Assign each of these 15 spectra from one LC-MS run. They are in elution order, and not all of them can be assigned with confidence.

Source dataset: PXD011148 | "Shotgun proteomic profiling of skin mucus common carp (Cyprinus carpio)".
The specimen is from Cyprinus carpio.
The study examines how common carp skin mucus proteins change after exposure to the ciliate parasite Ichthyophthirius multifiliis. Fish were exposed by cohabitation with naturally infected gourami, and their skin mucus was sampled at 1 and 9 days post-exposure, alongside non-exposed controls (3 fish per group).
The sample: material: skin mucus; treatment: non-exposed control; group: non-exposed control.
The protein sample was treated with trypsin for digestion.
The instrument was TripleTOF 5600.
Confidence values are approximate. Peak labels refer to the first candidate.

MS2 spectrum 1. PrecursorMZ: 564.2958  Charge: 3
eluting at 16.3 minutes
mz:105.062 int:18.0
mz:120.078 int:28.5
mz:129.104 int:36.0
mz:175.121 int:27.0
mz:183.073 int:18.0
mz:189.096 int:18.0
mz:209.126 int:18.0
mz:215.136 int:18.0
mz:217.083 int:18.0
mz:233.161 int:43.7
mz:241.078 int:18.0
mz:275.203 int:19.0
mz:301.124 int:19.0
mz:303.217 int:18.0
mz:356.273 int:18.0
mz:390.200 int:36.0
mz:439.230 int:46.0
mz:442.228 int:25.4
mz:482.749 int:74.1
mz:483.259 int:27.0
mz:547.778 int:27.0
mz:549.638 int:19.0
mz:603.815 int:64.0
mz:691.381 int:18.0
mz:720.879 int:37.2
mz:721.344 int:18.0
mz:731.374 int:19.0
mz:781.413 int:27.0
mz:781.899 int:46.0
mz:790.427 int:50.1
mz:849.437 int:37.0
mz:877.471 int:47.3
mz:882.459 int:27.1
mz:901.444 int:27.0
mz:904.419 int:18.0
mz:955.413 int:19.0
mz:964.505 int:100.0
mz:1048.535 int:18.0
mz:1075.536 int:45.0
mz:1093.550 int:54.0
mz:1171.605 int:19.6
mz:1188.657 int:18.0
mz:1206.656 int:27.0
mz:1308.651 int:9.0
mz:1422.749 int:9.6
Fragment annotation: -
Top hit: no peptide assigned

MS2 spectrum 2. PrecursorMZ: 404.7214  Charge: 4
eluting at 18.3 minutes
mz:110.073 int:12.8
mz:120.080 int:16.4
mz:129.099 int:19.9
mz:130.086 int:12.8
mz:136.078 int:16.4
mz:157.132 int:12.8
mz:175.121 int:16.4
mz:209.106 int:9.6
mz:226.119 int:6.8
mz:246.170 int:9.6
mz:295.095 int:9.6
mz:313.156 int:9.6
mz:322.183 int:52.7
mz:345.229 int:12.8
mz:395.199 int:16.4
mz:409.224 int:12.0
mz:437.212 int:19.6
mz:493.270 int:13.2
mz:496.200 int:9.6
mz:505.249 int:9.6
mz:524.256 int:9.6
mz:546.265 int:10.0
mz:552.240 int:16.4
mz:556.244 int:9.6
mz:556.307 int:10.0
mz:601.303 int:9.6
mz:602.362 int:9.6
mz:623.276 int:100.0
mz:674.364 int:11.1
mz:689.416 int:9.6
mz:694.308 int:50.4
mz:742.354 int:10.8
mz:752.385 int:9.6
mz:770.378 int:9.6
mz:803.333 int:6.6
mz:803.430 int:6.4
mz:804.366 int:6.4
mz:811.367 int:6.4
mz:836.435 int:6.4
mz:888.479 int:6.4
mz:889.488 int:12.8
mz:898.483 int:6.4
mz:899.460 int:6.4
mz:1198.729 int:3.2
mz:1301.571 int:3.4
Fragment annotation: -
Top hit: unidentified

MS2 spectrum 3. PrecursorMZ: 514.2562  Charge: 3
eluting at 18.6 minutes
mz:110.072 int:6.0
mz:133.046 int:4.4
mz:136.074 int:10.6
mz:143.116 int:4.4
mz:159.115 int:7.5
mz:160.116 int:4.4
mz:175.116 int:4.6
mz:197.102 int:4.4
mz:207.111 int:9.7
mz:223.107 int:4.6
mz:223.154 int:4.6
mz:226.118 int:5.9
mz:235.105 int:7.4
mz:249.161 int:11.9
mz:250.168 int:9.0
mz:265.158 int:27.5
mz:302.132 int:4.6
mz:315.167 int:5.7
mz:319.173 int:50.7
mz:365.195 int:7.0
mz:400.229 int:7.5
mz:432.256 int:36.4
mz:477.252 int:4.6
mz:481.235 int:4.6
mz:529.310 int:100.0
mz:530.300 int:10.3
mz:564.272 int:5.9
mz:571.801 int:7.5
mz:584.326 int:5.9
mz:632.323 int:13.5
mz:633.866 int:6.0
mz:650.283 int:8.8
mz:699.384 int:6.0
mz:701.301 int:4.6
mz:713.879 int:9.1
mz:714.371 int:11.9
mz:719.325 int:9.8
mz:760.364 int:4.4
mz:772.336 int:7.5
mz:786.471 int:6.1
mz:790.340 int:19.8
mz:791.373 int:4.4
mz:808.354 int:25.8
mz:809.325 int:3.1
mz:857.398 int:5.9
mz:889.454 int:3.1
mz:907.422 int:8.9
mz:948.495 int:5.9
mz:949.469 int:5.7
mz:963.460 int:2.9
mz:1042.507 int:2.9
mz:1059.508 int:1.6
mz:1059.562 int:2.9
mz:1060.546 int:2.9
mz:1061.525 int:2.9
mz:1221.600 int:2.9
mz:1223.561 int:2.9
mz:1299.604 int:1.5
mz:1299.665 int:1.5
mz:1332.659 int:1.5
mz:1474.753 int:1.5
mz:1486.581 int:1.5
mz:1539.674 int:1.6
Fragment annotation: -
Top hit: no reliable match

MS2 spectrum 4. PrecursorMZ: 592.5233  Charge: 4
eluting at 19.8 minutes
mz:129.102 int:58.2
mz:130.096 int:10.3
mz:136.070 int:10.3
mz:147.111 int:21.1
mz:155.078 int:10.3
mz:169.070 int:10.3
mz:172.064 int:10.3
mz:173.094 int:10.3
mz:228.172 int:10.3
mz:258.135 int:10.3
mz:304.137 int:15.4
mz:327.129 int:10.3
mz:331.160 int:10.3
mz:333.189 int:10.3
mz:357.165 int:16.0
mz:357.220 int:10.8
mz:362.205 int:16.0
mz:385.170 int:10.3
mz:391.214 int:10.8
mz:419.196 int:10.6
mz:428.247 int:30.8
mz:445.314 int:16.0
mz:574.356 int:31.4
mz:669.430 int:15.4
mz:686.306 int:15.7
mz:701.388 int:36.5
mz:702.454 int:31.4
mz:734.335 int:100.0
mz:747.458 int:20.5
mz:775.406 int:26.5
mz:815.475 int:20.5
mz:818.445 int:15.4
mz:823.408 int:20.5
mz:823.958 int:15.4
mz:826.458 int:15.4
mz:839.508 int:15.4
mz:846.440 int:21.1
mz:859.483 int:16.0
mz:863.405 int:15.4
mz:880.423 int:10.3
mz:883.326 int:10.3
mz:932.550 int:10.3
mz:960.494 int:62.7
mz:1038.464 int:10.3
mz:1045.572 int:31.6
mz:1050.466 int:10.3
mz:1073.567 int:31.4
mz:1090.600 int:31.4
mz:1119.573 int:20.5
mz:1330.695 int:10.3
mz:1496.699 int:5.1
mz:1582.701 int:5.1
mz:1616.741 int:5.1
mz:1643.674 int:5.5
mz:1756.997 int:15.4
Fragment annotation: y1 +K 147.111, y2 +W 333.189, b7 863.405, b13²⁺ 734.335, b14 +D 1582.701, y1-H2O 129.102
Top hit: KGENMRFATDSETDHVSEWK (prob. 75%)

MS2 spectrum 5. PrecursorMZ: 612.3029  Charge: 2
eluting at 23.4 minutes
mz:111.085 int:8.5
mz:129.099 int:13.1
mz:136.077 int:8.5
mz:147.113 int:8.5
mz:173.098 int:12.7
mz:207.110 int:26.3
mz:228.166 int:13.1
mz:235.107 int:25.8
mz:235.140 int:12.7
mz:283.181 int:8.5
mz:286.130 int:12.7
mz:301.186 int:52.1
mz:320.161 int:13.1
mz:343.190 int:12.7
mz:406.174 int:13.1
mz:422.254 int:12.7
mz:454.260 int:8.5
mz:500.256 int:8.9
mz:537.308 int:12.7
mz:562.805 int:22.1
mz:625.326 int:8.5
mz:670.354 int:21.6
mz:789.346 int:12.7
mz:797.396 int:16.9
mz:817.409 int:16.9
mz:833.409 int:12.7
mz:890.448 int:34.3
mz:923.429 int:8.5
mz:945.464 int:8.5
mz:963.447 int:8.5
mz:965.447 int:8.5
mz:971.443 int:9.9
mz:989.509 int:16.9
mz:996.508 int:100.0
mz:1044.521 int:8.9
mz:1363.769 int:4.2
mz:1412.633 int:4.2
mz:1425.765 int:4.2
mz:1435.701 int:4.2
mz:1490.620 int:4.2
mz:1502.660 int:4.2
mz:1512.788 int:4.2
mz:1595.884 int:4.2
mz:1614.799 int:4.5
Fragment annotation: y1 +K 147.113, y3 +PG 301.186, y9 890.448, y10 +V 989.509, b2 +AY 235.107, b9 923.429, a2 207.110, Y immonium 136.077
Top hit: AYVSSQMGVPGK (prob. 50%)

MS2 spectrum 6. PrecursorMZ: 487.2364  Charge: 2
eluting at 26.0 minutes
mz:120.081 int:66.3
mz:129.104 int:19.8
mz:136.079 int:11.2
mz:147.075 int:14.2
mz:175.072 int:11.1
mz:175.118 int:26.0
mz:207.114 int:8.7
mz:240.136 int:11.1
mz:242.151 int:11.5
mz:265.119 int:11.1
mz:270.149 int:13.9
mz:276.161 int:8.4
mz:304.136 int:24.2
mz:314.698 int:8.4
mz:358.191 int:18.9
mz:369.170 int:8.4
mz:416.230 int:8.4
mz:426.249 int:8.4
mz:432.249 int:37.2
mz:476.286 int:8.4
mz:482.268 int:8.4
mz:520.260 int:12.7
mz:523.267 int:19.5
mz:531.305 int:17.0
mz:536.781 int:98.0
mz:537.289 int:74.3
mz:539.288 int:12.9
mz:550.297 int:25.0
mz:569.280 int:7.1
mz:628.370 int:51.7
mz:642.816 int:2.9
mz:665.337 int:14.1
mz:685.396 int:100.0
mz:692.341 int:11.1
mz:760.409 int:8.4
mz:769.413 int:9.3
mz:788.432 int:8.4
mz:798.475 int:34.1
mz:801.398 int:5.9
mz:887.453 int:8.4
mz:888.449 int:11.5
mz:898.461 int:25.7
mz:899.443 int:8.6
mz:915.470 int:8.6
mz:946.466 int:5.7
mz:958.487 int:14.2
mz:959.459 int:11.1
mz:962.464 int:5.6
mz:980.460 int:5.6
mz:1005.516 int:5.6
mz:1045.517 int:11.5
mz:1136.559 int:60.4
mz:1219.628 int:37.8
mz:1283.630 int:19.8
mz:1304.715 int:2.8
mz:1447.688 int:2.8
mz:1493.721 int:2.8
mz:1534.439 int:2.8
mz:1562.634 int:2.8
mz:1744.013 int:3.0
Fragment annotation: y4 432.249, y5 +V 531.305, y6 +P 628.370, y7 +G 685.396
Top hit: (+42.01)-MDGPVDGIK (prob. 65%)

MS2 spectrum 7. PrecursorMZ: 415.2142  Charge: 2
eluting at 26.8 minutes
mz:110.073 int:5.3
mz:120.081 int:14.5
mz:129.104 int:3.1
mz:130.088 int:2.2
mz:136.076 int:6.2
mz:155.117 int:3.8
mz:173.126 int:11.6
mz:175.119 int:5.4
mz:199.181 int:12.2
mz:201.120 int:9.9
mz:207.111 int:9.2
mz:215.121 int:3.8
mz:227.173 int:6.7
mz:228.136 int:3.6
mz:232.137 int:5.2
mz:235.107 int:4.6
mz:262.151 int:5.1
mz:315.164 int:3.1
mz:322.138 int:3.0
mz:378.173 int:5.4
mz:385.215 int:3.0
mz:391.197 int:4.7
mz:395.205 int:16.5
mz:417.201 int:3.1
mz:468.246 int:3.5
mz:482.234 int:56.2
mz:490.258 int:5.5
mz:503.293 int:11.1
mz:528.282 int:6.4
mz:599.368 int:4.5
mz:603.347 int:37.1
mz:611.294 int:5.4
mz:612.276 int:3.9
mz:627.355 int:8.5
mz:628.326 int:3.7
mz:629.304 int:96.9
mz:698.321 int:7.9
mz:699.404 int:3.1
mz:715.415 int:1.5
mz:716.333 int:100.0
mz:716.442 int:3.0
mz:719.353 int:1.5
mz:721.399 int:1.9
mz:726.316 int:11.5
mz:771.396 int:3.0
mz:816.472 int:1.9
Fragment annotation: y1 +R 175.119, y2 +G 232.137, y3 +Y 395.205, y4 +S 482.234, y5 +F 629.304, y6 +S 716.333, b2 +LS 201.120, y3-NH3 378.173, y5-H2O 611.294, y5-NH3 612.276, y6-H2O 698.321, a2 173.126, internal SF-CO 207.111, internal SF 235.107, internal SFS 322.138, F immonium 120.081, Y immonium 136.076
Top hit: LSFSYGR (prob. 98%)
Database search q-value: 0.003; Stretches of unproven order: none

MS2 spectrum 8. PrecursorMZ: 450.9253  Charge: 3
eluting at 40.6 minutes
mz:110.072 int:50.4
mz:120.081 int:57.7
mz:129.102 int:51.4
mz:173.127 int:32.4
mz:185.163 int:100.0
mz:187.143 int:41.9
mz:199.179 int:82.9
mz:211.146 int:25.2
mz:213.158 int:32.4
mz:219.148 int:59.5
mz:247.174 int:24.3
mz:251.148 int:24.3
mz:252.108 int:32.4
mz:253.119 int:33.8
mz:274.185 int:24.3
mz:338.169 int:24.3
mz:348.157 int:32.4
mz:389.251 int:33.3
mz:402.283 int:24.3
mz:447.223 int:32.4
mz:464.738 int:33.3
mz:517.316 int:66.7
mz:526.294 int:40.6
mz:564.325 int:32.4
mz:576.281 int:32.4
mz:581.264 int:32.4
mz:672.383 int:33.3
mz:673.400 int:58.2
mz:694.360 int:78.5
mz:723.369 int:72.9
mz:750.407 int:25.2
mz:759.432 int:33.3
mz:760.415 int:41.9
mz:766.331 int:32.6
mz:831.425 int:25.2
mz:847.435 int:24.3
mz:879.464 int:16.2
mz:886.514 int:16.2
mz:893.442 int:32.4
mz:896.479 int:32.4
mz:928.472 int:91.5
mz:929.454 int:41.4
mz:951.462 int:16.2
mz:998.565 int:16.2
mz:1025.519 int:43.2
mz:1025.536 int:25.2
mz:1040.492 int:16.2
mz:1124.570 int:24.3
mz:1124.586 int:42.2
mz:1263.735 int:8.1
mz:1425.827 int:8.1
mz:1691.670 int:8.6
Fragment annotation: y5 581.264, y6 +L 694.360, y7 +H 831.425, y8 +P 928.472, y8²⁺ 464.738, y9 +P 1025.519, b2 +LV 213.158, a2 185.163, H immonium 110.072
Top hit: LVIPPHLGYGER (prob. 75%)

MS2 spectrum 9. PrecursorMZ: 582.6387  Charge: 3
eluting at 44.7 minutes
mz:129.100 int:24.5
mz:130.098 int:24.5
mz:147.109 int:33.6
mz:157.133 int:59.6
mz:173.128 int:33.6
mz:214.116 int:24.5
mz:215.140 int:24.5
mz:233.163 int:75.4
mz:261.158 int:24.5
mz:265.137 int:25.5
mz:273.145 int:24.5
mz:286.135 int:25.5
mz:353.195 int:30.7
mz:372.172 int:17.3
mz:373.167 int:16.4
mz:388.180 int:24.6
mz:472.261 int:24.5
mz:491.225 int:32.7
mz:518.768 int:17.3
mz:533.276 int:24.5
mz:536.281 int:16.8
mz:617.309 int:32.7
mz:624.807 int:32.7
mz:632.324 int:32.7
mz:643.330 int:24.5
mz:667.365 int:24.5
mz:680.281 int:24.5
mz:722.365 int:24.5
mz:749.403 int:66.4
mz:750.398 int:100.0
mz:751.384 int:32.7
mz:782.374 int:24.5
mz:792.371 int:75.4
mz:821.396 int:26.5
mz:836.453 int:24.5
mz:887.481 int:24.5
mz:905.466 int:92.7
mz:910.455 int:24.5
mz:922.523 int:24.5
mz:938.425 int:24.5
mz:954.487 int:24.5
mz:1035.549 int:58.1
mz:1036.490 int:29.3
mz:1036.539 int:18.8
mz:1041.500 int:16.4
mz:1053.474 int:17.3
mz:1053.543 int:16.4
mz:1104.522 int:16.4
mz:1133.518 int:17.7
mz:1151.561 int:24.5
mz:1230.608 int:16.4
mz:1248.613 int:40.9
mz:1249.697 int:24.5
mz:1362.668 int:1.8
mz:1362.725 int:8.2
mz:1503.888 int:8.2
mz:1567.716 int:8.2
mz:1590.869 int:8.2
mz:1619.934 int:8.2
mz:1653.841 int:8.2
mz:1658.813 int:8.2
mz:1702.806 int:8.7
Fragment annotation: -
Top hit: not identified

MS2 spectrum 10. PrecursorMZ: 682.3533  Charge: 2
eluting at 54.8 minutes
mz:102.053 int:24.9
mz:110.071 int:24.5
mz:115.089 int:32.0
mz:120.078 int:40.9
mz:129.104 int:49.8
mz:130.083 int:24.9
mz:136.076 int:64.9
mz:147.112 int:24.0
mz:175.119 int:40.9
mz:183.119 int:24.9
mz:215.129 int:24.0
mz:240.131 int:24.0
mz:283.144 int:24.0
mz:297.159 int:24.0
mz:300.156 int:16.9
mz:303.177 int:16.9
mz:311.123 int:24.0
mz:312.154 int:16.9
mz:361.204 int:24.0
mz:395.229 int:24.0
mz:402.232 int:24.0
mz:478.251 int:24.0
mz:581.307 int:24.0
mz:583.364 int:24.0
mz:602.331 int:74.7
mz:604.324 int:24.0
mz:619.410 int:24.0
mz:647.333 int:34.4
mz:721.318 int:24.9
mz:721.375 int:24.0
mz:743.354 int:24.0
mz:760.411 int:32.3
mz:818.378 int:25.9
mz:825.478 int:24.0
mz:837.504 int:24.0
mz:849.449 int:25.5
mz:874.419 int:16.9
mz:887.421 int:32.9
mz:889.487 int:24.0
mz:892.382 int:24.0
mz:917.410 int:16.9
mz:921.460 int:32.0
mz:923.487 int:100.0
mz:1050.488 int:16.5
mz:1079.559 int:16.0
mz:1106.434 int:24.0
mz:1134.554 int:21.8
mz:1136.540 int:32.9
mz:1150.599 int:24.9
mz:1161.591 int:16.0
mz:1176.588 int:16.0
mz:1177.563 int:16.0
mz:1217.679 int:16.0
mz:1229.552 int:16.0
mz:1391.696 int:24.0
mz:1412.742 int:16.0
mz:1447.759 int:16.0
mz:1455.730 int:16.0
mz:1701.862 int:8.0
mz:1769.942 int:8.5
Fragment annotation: -
Top hit: unassigned

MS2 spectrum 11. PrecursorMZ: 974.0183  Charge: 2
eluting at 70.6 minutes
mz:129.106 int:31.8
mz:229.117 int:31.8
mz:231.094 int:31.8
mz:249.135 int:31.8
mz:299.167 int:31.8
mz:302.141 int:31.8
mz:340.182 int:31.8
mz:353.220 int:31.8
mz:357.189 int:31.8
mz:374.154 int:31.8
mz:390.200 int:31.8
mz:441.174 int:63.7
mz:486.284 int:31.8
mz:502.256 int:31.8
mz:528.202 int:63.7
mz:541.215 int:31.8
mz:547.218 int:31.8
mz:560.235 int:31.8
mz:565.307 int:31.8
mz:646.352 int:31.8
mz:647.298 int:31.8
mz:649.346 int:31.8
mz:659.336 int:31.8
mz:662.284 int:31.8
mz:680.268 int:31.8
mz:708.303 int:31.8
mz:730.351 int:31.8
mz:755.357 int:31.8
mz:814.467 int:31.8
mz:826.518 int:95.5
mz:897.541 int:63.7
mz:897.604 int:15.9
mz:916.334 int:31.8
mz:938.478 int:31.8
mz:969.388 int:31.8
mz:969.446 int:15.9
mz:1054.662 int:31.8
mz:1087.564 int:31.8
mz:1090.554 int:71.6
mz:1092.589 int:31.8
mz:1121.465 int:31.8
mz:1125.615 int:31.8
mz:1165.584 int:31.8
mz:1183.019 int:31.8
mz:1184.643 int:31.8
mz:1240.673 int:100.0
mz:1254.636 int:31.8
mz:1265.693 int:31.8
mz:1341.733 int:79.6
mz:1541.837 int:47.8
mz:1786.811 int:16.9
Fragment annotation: y9 1184.643, y12 +FIP 1541.837, b10 1240.673, b11 +T 1341.733
Top hit: YLEFIPINLHTQRM(+15.99)R (prob. 40%)

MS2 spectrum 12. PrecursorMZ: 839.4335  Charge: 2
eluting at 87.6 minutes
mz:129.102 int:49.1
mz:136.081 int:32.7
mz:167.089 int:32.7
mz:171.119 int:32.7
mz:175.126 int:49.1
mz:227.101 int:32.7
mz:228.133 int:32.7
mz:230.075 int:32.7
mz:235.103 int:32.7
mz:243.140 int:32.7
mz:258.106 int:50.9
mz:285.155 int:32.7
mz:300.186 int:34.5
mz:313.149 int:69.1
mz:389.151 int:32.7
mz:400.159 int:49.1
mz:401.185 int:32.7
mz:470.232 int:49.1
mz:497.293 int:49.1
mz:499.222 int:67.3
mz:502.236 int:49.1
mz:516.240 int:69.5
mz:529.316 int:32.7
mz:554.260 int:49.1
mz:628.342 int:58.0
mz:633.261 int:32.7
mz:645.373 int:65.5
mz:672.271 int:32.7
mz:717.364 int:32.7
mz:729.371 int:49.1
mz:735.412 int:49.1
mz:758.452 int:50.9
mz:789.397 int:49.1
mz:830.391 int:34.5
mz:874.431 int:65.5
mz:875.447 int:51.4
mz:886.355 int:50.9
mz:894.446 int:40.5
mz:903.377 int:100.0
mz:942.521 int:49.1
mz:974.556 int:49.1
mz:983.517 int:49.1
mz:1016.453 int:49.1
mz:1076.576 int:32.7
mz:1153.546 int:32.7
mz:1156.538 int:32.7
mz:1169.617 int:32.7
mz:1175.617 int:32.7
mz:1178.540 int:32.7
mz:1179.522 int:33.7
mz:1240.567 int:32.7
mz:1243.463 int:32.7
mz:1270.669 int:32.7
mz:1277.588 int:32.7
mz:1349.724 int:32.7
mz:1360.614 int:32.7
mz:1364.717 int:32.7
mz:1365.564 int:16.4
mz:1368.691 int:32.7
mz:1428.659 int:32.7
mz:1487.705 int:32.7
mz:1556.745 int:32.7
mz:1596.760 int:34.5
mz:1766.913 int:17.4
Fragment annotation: -
Top hit: not identified

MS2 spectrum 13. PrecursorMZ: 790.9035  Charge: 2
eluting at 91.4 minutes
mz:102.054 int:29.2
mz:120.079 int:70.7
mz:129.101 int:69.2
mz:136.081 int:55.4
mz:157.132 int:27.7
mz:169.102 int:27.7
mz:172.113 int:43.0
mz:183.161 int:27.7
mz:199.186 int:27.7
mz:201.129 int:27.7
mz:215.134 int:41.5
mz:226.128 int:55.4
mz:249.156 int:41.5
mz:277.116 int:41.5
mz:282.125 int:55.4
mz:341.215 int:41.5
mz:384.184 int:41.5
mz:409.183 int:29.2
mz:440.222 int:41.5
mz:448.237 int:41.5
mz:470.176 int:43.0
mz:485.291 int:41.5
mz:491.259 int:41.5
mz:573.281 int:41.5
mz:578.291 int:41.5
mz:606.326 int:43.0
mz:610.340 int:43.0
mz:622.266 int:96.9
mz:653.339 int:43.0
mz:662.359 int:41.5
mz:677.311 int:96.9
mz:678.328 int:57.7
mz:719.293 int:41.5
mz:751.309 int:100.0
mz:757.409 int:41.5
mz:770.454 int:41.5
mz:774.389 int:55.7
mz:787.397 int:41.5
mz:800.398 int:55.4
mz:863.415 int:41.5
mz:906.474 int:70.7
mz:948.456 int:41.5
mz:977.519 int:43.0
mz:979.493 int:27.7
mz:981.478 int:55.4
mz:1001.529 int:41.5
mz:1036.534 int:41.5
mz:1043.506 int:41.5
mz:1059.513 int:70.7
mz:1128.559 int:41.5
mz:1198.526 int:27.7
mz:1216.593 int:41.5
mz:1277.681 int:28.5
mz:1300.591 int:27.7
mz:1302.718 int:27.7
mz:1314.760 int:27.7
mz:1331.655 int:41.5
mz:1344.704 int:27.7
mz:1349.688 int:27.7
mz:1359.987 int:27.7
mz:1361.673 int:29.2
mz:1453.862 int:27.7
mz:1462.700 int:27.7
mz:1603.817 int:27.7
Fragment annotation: -
Top hit: not identified

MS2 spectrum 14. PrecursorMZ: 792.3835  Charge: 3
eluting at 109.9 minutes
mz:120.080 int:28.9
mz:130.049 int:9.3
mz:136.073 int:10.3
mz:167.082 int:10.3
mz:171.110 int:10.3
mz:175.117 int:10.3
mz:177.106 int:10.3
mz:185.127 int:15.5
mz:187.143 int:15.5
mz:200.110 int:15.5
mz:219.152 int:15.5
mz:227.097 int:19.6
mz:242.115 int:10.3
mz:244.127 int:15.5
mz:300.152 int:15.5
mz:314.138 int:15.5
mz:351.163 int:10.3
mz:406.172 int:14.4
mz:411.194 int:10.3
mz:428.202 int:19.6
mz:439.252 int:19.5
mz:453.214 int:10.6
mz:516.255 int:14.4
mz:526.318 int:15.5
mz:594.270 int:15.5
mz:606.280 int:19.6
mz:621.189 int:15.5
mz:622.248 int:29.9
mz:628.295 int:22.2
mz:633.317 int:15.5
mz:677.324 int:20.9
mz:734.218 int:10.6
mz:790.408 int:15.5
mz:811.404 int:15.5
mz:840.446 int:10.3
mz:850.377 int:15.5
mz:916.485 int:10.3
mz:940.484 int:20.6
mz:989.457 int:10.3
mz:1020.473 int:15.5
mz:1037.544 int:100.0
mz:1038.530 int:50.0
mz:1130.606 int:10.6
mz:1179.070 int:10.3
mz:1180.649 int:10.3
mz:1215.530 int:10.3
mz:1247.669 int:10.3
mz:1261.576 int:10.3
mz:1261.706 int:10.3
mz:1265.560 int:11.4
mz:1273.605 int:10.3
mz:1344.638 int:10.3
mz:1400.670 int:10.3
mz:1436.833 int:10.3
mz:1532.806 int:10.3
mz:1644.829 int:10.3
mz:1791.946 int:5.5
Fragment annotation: -
Top hit: unidentified

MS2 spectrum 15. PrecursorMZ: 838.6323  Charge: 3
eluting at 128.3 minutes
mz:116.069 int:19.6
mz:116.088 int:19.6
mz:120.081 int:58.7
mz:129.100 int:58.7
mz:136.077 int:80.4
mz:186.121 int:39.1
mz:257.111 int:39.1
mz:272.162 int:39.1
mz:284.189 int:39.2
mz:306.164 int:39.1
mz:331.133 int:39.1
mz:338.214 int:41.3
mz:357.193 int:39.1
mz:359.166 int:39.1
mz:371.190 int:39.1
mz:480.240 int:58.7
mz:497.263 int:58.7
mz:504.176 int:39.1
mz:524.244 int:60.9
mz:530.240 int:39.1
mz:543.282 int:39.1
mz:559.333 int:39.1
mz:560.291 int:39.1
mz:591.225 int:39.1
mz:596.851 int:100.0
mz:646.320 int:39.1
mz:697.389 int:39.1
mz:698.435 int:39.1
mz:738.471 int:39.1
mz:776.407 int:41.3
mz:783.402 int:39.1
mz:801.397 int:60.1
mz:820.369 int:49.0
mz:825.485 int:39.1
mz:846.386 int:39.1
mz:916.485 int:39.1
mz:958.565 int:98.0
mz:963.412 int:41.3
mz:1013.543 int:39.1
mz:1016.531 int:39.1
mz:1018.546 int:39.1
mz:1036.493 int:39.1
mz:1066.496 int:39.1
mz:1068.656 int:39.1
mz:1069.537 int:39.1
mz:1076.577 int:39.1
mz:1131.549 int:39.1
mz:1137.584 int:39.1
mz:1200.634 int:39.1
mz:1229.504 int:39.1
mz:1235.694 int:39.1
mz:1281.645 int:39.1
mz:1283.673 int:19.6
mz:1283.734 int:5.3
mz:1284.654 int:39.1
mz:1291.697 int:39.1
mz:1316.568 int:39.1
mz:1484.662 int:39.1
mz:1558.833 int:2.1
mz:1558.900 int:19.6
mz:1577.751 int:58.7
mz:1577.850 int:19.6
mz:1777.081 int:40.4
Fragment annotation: b5²⁺ 331.133, b8²⁺ +DC(+57.02)A 504.176
Top hit: KENEC(+57.02)DC(+57.02)ASQC(+57.02)SC(+57.02)TC(+57.02)STC(+57.02)TR (prob. 55%)